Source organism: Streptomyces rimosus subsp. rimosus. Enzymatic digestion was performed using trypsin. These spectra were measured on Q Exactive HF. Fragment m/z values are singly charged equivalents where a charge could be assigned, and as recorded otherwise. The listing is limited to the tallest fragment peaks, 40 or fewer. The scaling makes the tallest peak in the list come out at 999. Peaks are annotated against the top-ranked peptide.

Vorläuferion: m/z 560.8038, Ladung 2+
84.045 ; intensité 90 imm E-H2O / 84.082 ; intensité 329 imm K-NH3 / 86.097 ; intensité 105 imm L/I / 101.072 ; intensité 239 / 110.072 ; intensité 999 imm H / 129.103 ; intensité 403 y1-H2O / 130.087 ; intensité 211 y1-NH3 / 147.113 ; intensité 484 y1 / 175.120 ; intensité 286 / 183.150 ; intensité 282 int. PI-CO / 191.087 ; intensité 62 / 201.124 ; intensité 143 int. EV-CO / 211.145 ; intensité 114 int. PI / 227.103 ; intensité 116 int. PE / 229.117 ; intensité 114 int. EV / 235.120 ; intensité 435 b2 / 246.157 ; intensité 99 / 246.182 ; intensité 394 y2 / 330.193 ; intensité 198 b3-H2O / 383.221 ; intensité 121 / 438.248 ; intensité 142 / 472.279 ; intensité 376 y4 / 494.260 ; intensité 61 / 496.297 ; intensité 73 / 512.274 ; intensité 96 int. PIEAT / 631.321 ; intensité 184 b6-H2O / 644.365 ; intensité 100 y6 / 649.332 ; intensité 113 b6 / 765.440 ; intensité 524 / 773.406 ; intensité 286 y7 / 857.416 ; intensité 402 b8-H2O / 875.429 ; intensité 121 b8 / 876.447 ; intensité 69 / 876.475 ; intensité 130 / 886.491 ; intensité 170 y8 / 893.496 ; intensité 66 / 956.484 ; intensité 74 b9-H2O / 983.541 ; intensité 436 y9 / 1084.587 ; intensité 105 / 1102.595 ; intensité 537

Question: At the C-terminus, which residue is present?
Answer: Lysine, K.

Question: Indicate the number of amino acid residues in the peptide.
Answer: Peptide length = 10 residues.

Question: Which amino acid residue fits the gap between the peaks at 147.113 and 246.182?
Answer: The gap comes to 99.069. The residue that fits is valine (V), residue mass 99.068.

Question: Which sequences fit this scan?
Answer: HPIEATPEVK, 99%

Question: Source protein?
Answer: Cytochrome bc1 complex Rieske iron-sulfur subunit (aioB, A0ABY3Z8I0), residues 136 to 145.

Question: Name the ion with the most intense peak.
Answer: The peak at m/z 110.072 comes from imm H, that is, the immonium ion of histidine.